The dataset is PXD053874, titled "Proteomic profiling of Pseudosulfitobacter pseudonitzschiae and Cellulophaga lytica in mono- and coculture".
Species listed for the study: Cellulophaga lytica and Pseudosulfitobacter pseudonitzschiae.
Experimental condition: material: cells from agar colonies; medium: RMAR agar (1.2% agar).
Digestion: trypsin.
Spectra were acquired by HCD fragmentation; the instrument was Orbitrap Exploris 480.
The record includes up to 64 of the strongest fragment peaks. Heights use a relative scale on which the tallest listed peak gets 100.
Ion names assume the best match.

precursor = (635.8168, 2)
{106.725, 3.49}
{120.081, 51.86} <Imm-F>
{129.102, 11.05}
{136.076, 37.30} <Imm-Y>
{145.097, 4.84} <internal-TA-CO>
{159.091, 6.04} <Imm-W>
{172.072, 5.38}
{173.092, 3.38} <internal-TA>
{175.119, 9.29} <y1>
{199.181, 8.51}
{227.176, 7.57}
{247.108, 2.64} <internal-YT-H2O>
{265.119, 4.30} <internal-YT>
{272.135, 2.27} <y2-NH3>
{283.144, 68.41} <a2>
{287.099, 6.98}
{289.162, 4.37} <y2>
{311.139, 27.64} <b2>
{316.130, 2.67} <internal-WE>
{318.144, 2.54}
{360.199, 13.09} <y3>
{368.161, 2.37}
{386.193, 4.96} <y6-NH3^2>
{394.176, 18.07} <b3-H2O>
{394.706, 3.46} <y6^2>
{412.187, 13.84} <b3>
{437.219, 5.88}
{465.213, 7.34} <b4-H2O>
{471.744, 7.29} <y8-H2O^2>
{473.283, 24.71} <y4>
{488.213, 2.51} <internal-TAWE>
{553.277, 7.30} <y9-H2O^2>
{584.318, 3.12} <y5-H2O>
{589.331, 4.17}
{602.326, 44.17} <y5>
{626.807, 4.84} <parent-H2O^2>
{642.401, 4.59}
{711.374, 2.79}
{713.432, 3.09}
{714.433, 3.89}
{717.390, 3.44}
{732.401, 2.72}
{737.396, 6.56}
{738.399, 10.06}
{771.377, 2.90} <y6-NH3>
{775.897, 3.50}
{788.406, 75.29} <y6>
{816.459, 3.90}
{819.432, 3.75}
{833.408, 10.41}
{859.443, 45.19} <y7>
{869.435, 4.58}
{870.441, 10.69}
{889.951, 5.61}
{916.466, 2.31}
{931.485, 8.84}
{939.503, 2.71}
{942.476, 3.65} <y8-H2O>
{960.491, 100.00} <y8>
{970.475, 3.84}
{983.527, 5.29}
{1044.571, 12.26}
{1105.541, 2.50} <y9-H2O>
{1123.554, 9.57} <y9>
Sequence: FYTAWEIANR, probability 0.99
Mods: none
Calculated mass: 1269.6142 Da
Error: +3.8 ppm
Explained intensity: 78%
Cleavages seen: 9 of 9
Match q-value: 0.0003
Source protein: Peptidase M28 (Celly_3141, F0RE03)
Residues: 500-509
Termini: one end was not made by the enzyme
Residues whose order the peaks leave open: none